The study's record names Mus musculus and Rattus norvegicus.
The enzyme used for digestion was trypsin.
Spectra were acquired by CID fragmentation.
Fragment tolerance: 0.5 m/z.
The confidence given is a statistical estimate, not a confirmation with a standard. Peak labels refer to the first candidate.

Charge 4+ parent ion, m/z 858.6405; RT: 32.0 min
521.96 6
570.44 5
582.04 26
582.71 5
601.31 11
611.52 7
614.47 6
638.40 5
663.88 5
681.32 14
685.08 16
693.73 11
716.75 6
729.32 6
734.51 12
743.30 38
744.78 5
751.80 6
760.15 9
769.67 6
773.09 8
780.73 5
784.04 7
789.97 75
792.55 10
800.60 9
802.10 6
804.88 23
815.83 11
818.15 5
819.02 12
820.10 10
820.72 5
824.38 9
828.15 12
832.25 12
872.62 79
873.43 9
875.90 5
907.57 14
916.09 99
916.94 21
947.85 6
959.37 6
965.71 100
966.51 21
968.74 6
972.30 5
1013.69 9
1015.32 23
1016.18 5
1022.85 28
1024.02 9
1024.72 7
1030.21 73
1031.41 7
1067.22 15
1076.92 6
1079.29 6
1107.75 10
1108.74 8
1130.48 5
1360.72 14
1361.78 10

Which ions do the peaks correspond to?
582.04: y16+++, 751.80: b14++, 773.09: b7-NH3+, 789.97: b7+, 800.60: y23+++, 832.25: y7+, 872.62: y16++, 916.09: y17++, 965.71: y18++, 1030.21: y29+++, 1107.75: y21++, 1360.72: y12+, 1361.78: y12+ 13C

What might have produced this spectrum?
QSEPNSM(ox)DKNAGQVVSPQSAPAC(cam)AENKNDVSR (confidence 99%)